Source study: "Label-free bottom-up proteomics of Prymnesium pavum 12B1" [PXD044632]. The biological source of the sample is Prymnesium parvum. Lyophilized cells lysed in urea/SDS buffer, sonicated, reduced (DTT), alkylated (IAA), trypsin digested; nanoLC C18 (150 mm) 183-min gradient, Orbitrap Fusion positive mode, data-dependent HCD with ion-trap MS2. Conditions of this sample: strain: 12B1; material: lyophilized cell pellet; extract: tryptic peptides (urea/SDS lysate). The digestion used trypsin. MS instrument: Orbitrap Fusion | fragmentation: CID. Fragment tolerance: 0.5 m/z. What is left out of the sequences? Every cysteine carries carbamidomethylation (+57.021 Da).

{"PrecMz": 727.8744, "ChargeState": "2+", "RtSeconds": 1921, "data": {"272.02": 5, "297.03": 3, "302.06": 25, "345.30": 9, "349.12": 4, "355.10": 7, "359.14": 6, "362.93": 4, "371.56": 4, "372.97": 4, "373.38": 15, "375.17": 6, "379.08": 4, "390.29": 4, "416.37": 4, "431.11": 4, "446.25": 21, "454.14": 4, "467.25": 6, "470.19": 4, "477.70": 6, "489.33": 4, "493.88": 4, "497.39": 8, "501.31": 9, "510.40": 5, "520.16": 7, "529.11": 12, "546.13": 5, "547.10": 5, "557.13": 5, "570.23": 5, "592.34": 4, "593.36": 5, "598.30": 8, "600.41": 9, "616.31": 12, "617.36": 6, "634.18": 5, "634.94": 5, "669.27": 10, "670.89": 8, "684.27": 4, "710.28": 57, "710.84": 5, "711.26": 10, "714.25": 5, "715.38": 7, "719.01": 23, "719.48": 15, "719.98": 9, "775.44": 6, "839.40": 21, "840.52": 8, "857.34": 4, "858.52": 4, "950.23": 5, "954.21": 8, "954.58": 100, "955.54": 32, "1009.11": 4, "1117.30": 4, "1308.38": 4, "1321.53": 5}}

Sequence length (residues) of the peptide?
Residue count: 15.

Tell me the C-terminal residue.
Lysine (K)

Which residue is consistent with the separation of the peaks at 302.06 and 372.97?
The spacing of 70.91 matches alanine (A), whose residue mass is 71.04.

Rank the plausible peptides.
DADAKPAAVPGTVDK
Conf.: confident

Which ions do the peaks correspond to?
302.06 [b_3] | 355.10 [b_4-H2O] | 372.97 [b_4] | 477.70 [y_10²⁺] | 497.39 [b_11²⁺] | 501.31 [b_5 or y_5-H2O] | 570.23 [a_6] | 616.31 [y_6] | 617.36 [y_6 M+1] | 669.27 [b_7] | 715.38 [y_7] | 719.01 [prec-H2O²⁺] | 839.40 [b_9] | 840.52 [b_9 M+1] | 954.58 [y_10] | 955.54 [y_10 M+1]

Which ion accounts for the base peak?
mz=954.58; ion=y_10; description=the last 10 residues (PAAVPGTVDK), charge 1+